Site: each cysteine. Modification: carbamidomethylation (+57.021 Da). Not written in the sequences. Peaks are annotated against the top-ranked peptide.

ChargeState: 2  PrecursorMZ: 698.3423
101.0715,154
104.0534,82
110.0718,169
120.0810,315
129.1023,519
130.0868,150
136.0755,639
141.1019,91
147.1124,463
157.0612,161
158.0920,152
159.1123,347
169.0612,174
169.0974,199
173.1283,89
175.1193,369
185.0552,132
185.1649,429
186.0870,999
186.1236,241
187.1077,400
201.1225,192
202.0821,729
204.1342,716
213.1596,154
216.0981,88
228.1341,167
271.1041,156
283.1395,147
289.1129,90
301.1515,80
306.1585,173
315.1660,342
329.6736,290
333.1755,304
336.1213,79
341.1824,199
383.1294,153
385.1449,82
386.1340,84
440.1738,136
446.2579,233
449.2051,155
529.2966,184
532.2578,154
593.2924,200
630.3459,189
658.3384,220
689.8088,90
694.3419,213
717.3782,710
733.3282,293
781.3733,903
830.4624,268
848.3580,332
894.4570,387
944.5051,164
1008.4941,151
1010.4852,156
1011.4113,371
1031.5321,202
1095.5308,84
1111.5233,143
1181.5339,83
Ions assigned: {"imm(M)": 104.0534, "y1-H2O": 129.1023, "y1-NH3": 130.0868, "y1": 147.1124, "a2": 159.1123, "b2-H2O": 169.0974, "y2-H2O": 186.1236, "b2": 187.1077, "y2": 204.1342, "internal SNS-H2O": 271.1041, "b3-H2O": 283.1395, "internal SNS": 289.1129, "b3": 301.1515, "y3-H2O": 315.1660, "y3": 333.1755, "internal STM[+15.9949]": 336.1213, "y4": 446.2579, "internal ISTM[+15.9949]": 449.2051, "y5-CH4SO": 529.2966, "y5": 593.2924, "y6-CH4SO": 630.3459, "y6": 694.3419, "y7-CH4SO": 717.3782, "y7": 781.3733, "y8-CH4SO": 830.4624, "y8": 894.4570, "y9-CH4SO": 944.5051, "y9": 1008.4941, "y10-CH4SO": 1031.5321, "y10": 1095.5308}
Rank 1: VSNSNISTM[+15.9949]LEGK [0.99]
Modifications: oxidation on M9
Chemical formula: C56H98N16O23S
Theoretical neutral mass: 1394.6711 Da
Bonds covered: 11 of 12
Measured neutral mass: 1394.670 Da

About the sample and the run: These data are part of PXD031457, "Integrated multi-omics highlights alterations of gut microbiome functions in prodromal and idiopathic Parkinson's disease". Conditions of this sample: organism: human gut metagenome; material: feces. The protease here was trypsin. Spectra from Q Exactive HF.